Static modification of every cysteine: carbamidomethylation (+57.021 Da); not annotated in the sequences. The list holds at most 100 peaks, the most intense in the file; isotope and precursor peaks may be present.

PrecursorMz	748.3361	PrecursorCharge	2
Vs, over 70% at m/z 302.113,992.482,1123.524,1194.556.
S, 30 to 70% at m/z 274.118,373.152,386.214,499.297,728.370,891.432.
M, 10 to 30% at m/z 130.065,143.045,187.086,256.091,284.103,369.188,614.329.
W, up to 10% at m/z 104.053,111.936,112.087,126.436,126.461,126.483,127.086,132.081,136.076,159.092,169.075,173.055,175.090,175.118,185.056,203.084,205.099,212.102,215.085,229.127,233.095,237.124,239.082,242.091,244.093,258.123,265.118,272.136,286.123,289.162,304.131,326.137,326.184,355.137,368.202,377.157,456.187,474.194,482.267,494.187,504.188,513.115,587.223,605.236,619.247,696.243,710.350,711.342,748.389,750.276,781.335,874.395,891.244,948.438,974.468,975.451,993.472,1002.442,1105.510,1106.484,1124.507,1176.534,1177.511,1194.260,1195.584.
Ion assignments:
175.118: y1 +R
289.162: y2 +N
386.214: y3 +P
499.297: y4 +L
614.329: y5 +D
728.370: y6 +N
891.432: y7 +Y
992.482: y8 +T
1123.524: y9 +M
1194.556: y10 +A
302.113: b2 +DW
373.152: b3 +A
504.188: b4 +M
605.236: b5 +T
272.136: y2-NH3
368.202: y3-H2O
369.188: y3-NH3
482.267: y4-NH3
710.350: y6-H2O
711.342: y6-NH3
874.395: y7-NH3
974.468: y8-H2O
975.451: y8-NH3
1105.510: y9-H2O
1106.484: y9-NH3
1176.534: y10-H2O
284.103: b2-H2O
355.137: b3-H2O
587.223: b5-H2O
274.118: a2
175.090: internal AM-CO
203.084: internal AM
205.099: internal MT-CO
212.102: internal PN
215.085: internal MT-H2O
233.095: internal MT
237.124: internal TY-CO
258.123: internal WA
265.118: internal TY
286.123: internal AMT-H2O
304.131: internal AMT
494.187: internal TYND
104.053: immonium M
112.087: immonium R-NH3
136.076: immonium Y
159.092: immonium W
Potential peptides:
#1 DWAMTYNDLPNR (confidence 99%)
Calculated monoisotopic mass: 1494.6562 Da | Precursor mass error: +1.0 ppm | Share of listed intensity explained: 86% | Backbone bonds with an ion: 10 of 11 | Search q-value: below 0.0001 | Protein: Phosphoacetylglucosamine mutase (SMACR_05188, A0A8S8ZSI7) | Species: Sordaria macrospora | Measured neutral mass: 1494.658 Da | Residues whose order the peaks leave open: D1-W2

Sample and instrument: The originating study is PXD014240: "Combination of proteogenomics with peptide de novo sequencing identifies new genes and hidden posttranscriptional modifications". The biological source of the sample is Sordaria macrospora. Recorded for this sample: strain: R19027 (wild type); genotype: wild type; genome: PRJNA391581; material: mycelium; time: 7 days; medium: BMM liquid medium; method: trypsin digestion, pH 8. Protease for the digest: trypsin.